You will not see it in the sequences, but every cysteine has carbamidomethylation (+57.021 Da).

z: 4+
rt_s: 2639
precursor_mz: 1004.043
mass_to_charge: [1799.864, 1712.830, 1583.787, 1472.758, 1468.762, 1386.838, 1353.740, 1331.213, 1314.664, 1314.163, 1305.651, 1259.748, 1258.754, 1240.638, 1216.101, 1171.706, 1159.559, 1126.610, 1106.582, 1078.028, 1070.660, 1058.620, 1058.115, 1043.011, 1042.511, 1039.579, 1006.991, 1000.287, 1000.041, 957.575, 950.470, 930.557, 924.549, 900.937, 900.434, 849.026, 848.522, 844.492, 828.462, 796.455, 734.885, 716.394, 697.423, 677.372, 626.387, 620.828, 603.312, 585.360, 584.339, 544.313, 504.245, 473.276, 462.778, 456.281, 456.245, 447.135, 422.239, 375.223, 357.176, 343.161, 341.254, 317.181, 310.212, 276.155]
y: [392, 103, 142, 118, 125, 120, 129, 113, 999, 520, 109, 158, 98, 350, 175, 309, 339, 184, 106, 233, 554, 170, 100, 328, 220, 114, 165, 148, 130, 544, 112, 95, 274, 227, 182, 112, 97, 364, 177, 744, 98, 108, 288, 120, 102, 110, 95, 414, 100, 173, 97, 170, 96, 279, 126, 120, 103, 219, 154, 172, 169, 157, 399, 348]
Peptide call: KIVDQLFLLTSKPVLYAANVSEDDINSDKPNPLVEK
Confidence in the match: near certain
Runners-up: -
Calculated monoisotopic mass: 4012.1409 Da
Protein match: Ribosome-binding ATPase YchF (ychF, A3DDT2)
Residues: 187-222
Observed mass: 4012.143 Da
Interpreted peaks:
- 276.155: y2
- 310.212: internal PVL
- 317.181: internal TSK
- 341.254: b3
- 343.161: internal VDQ
- 357.176: internal DQL
- 375.223: y3
- 422.239: internal PNPL
- 447.135: internal SEDD
- 456.245: internal IVDQ
- 456.281: b4
- 462.778: y8²⁺
- 473.276: internal PVLY
- 504.245: internal DQLF
- 544.313: internal PVLYA
- 584.339: b5
- 585.360: y5
- 620.828: y11²⁺
- 677.372: y12²⁺
- 697.423: b6
- 734.885: y13²⁺
- 796.455: y7
- 844.492: b7
- 848.522: b15²⁺
- 849.026: b15²⁺ M+1
- 900.434: y16²⁺
- 900.937: y16²⁺ M+1
- 924.549: y8
- 957.575: b8
- 1006.991: y18²⁺
- 1039.579: y9
- 1042.511: y19²⁺
- 1043.011: y19²⁺ M+1
- 1058.115: b19²⁺
- 1058.620: b19²⁺ M+1
- 1070.660: b9
- 1078.028: y20²⁺
- 1126.610: y10
- 1159.559: y21²⁺
- 1171.706: b10
- 1216.101: y22²⁺
- 1305.651: y24-NH3²⁺
- 1314.163: y24²⁺
- 1314.664: y24²⁺ M+1
- 1353.740: y12
- 1386.838: b12
- 1468.762: y13
- 1583.787: y14
- 1712.830: y15
- 1799.864: y16

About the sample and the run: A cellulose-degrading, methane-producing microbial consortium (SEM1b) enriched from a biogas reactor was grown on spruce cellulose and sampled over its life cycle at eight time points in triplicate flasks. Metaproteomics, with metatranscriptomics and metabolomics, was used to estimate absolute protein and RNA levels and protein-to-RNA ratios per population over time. Recorded for this sample: organism: SEM1b microbial consortium (Ruminiclostridium thermocellum, Coprothermobacter proteolyticus, Methanothermobacter thermautotrophicus and others); material: cells from culture; medium: spruce cellulose medium; time: 13 h. Proteolysis was carried out with trypsin. Setup: Q Exactive, HCD.